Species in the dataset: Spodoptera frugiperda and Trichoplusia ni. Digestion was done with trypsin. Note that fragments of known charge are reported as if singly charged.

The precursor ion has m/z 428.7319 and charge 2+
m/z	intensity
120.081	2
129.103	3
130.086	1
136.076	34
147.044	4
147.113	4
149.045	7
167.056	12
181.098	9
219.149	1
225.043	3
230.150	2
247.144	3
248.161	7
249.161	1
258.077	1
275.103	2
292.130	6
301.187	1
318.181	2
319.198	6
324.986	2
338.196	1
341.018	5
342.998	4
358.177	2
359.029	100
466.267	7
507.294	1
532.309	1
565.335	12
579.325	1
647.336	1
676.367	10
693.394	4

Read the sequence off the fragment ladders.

The precursor ion at m/z 428.7319 carries charge 2+, so its neutral mass is 855.449 Da.

We read the y series from the C-terminus, starting from water plus a proton (19.018):
y1 147.113: +128.095 = K
y2 248.161: +101.048 = T
y3 319.198: +71.037 = A
y4 466.267: +147.069 = F
y5 565.335: +99.068 = V
y6 693.394: +128.059 = Q
Whole peptide (MH+) minus the last y ion: 163.06 = Y

YQVFATK is the matched peptide, and its calculated mass is 855.449 Da.

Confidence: 99%
What each peak is:
147.113: y1 +K
248.161: y2 +T
319.198: y3 +A
466.267: y4 +F
565.335: y5 +V
693.394: y6 +Q
292.130: b2 +YQ
129.103: y1-H2O
130.086: y1-NH3
230.150: y2-H2O
301.187: y3-H2O
676.367: y6-NH3
338.196: y6-H2O 2+
275.103: b2-NH3
318.181: internal VFA
120.081: immonium F
136.076: immonium Y